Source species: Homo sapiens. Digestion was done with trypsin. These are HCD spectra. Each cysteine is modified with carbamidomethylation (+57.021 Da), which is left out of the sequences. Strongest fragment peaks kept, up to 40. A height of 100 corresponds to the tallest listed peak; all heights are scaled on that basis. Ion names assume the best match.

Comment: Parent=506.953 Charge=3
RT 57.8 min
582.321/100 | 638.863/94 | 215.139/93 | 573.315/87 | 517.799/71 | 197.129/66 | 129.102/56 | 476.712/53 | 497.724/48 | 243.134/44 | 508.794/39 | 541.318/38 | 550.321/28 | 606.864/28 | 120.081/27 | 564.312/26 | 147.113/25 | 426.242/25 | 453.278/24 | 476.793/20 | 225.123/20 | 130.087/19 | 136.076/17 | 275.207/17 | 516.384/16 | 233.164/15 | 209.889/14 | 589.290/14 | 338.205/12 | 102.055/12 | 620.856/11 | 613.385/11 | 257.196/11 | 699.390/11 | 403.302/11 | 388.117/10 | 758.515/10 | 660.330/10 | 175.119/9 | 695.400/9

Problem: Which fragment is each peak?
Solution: 147.113 y1, 275.207 y2, 403.302 y3, 516.384 y4, 758.515 y6, 453.278 y7^2, 517.799 y8^2, 582.321 y9^2, 638.863 y10^2, 426.242 y10^3, 695.400 y11^2, 243.134 b2, 129.102 y1-H2O, 130.087 y1-NH3, 257.196 y2-H2O, 508.794 y8-H2O^2, 550.321 y9-CH4SO^2, 573.315 y9-H2O^2, 606.864 y10-CH4SO^2, 225.123 b2-H2O, 338.205 b3-H2O, 102.055 a1, 215.139 a2

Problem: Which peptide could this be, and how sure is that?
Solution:
1. ELLEEM[Oxidation]EILKKK 99%